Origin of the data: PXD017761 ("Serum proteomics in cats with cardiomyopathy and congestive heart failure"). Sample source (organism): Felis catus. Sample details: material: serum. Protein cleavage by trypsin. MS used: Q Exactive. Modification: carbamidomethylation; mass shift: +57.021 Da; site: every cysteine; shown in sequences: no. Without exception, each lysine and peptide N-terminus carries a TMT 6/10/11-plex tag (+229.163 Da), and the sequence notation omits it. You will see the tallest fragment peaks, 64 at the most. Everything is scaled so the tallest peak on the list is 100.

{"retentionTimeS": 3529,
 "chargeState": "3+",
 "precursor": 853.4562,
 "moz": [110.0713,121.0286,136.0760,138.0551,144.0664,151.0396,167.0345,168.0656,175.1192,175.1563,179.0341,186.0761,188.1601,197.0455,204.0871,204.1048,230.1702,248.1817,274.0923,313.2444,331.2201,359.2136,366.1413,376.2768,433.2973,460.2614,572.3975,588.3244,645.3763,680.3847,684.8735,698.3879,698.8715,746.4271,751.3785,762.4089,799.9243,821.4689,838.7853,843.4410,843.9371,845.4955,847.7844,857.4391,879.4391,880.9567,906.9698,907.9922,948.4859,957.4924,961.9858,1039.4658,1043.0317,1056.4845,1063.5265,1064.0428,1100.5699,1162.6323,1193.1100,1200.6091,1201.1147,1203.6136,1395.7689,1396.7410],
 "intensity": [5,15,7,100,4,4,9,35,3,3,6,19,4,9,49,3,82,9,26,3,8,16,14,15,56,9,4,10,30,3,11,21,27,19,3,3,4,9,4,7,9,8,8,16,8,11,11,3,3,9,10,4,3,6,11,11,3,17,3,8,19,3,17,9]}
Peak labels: 376.28 -> y1+ +K, 433.30 -> y2+ +G, 645.38 -> y4+ +PD, 746.43 -> y5+ +T, 845.50 -> y6+ +V, 1162.63 -> y9+ +PGY, 1100.57 -> y15++, 359.21 -> b1+ +E, 460.26 -> b2+ +T, 588.32 -> b3+ +Q, 751.38 -> b4+ +Y, 879.44 -> b5+ +Q, 1039.47 -> b6+ +C, 1396.74 -> b7+ +K, 698.87 -> b7++, 857.44 -> b10++ +PGY, 906.97 -> b11++ +V, 957.49 -> b12++ +T, 1063.53 -> b14++ +PD, 948.49 -> b12-H2O++, 331.22 -> a1+, 847.78 -> prec-NH3+++, 136.08 -> Imm-Y, 230.17 -> whole tag
Best hit: ETQYQCKPGYVTPDGK
Est. probability: 99%
Runners-up: none in contention
Molecular formula: C105[13C]12H183N24[15N]3O34S | Theoretical neutral mass: 2557.3455 Da | Bond coverage: 12 of 15 | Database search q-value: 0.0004 | Protein match: Sushi domain-containing protein (CFH, A0ABI7ZF47) | Taxon: Felis catus | Observed mass: 2557.347 Da